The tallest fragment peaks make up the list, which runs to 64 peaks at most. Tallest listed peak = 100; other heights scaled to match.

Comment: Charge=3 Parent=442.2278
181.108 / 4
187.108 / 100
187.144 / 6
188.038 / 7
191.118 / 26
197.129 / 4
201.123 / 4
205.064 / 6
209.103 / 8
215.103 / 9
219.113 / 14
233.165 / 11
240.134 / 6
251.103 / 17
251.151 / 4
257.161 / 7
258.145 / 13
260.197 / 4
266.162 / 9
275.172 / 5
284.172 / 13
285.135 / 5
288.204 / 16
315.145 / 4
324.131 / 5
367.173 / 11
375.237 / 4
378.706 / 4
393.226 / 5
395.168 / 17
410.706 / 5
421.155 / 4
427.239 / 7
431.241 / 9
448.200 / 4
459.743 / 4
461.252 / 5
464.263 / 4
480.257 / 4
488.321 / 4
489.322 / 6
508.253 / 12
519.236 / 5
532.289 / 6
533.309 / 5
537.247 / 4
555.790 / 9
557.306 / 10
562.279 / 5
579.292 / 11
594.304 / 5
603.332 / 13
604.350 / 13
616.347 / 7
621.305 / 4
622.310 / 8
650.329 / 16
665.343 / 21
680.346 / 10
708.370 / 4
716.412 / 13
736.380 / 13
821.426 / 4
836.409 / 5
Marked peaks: 275.172 -> y2 +QK, 461.252 -> y3 +W, 532.289 -> y4 +A, 603.332 -> y5 +A, 716.412 -> y6 +I, 427.239 -> y7(2+) +H, 555.790 -> y10(2+) +ADA, 215.103 -> b2 +DV, 257.161 -> y2-H2O, 187.108 -> a2, 258.145 -> a3, 324.131 -> internal DAH, 393.226 -> internal AHIA, 395.168 -> internal ADAH
Interpretation: DVADAHIAAWQK
Confidence in the match: secure, 99%
Elemental formula: C59H89N17O18; Calculated mass: 1323.6571 Da; Precursor error: +3.3 ppm; Organism: Chlorobaculum tepidum; Neutral mass: 1323.662 Da; Stretches of unproven order: D1-V2, A3-A5, Q11-K12

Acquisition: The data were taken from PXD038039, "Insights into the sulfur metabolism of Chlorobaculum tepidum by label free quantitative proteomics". Source species: Chlorobaculum tepidum TLS. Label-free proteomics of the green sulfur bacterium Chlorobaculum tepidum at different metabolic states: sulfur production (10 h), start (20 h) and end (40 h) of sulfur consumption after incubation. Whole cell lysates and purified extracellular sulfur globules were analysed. Experimental condition: material: whole cell lysate; time: 40 hours post incubation. The proteins were cleaved with trypsin. Fragment ions were generated by HCD.